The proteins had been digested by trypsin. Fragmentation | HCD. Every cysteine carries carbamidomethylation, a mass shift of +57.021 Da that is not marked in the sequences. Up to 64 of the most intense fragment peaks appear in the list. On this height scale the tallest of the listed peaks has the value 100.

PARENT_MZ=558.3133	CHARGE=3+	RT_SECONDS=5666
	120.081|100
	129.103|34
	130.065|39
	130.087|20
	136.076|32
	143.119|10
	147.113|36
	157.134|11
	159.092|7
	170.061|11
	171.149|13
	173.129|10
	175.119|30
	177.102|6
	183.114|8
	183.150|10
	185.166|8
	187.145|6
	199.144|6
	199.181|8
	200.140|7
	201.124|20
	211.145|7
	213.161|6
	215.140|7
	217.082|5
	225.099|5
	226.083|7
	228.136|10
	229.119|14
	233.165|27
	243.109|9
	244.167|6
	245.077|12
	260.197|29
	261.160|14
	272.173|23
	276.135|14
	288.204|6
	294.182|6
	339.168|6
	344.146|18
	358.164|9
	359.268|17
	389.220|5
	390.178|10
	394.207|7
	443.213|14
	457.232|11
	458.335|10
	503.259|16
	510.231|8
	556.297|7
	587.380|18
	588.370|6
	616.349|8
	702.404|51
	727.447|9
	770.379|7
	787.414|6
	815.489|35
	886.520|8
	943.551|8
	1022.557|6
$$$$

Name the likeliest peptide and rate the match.
IFQNLNGALDEVVLK
ID confidence: 0.99

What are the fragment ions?
mz,ion
120.081,F immonium
129.103,y1-H2O
130.087,y1-NH3
147.113,y1
171.149,int. VV-CO
185.166,int. VL-CO
199.144,int. VV
200.140,int. NL-CO
201.124,int. LD-CO
213.161,int. VL
217.082,int. DE-CO
228.136,int. NL
229.119,int. LD
233.165,a2
243.109,int. QN
245.077,int. DE
260.197,y2
261.160,b2
276.135,int. FQ
344.146,int. DEV
358.164,int. LDE
359.268,y3
389.220,b3
390.178,int. FQN
443.213,int. DEVV
457.232,int. LDEV
458.335,y4
503.259,b4
587.380,y5
616.349,b5
702.404,y6
770.379,b7-NH3
787.414,b7
815.489,y7
886.520,y8
943.551,y9

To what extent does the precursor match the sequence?
Error -0.9 ppm vs. calculated m/z 558.3138.